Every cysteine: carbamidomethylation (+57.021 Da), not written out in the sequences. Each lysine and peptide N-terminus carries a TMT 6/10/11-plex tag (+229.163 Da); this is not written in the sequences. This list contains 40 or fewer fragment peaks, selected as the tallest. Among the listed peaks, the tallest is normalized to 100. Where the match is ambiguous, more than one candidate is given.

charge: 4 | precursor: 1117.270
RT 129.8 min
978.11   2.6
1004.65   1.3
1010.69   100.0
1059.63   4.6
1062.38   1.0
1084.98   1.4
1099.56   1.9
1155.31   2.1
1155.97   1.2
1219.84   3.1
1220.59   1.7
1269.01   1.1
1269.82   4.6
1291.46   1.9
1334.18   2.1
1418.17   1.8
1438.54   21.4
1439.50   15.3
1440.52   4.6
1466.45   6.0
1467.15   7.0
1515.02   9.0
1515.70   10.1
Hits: {"GQN[Deamidated]GDDSSAGGDFPPPAEVEPTPEAELLAQPCHDSEASK": "45%", "anything else": "55%"}
Peaks accounted for:
ion	m/z
b13	1438.54
b13 isotope	1439.50
y26^2	1515.02
y25^2	1466.45
y20^2	1219.84
y25^3	978.11
y19^2	1155.31

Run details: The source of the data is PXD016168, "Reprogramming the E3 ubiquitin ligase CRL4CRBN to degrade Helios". This sample is of Homo sapiens origin. Experimental condition: run type: fraction series; strain: Jurkat; material: cells; health: T-cell acute lymphoblastic leukemia cell line; time: 4 hours; tmt channels: vehicle (DMSO) x3, ALV1 1 µM, ALV2 1 µM; fraction: 2. Enzyme: trypsin. MS2 spectra: CID, acquired on Orbitrap Fusion Lumos. The fragment scans are low resolution (about ±0.5 m/z).